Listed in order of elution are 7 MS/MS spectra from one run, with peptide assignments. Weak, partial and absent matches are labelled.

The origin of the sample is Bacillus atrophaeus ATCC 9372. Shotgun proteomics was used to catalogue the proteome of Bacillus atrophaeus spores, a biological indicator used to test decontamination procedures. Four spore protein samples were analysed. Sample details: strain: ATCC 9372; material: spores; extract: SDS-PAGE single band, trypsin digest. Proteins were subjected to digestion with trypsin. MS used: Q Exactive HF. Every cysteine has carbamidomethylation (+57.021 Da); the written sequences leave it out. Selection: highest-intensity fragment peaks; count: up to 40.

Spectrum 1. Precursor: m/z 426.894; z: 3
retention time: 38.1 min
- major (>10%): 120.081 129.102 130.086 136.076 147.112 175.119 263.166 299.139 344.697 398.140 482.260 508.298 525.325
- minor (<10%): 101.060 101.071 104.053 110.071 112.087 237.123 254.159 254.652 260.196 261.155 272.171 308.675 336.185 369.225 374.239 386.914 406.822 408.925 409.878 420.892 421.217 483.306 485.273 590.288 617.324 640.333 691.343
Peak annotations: 147.112 -> y1, 261.155 -> y2, 374.239 -> y3, 617.324 -> y5, 129.102 -> y1-H2O, 130.086 -> y1-NH3, 485.273 -> y4-NH3, 482.260 -> b4-NH3, 101.071 -> a1, 420.892 -> prec-H2O³⁺, 421.217 -> prec-NH3³⁺, 136.076 -> immonium Y
Suggested sequence: QEKIYDQLNK
Probability: 0.85
Modified residues: none | Elemental formula: C56H91N15O19 | Share of listed intensity explained: 40% | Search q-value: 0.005 | Observed mass: 1277.660 Da | Order not shown by the fragments: Q1-Y5, D6-Q7

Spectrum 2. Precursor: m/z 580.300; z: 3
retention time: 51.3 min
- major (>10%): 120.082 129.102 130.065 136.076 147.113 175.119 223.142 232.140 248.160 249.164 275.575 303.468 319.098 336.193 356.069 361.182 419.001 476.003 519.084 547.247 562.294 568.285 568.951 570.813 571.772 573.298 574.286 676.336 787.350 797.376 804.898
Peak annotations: no assignments
Suggested sequence: none found
Observed mass: 1737.878 Da

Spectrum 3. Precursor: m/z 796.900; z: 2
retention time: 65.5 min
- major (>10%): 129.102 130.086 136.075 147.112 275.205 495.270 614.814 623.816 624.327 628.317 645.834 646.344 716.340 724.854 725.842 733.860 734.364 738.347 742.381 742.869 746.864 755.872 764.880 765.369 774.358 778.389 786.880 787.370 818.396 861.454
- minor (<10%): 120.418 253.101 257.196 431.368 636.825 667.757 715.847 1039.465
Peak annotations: no assignments
Suggested sequence: unidentified
Observed mass: 1591.785 Da

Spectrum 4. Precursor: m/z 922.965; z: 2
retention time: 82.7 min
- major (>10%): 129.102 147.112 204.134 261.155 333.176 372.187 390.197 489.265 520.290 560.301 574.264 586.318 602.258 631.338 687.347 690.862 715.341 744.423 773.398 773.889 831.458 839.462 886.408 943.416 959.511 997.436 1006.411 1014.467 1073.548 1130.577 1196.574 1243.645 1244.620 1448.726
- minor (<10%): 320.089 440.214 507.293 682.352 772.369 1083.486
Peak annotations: no assignments
Suggested sequence: none found
Observed mass: 1843.915 Da
Several fragments fit a peptide of similar m/z: GLM[Oxidation]GDSSDNIPGVPGVGEK, 2+, precursor 922.94. Ions: 147.112 -> y1, 333.176 -> y3, 489.265 -> y5, 586.318 -> y6, 839.462 -> y9, 1006.411 -> b10

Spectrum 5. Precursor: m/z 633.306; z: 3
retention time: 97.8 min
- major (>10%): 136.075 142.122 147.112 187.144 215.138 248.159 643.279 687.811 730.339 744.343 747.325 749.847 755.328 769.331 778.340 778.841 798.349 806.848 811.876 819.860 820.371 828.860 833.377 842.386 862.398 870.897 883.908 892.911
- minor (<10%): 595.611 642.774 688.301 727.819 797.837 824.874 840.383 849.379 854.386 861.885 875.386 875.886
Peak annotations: no assignments
Suggested sequence: not identified
Observed mass: 1896.896 Da

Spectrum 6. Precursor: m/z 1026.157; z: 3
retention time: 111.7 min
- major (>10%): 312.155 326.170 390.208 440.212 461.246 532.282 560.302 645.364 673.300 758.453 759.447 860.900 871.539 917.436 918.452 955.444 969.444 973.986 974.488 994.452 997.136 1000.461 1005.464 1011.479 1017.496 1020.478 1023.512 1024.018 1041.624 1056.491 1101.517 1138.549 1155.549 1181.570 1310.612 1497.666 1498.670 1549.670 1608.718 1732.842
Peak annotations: no assignments
Suggested sequence: unknown
Observed mass: 3075.449 Da

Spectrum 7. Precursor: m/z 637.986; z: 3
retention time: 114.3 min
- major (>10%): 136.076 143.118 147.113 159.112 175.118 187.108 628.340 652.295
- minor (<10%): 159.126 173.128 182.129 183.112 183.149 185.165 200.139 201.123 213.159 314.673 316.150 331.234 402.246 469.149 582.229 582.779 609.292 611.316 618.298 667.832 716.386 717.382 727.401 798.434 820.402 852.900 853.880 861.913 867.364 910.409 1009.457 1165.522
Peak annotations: no assignments
Suggested sequence: no reliable match
Observed mass: 1910.936 Da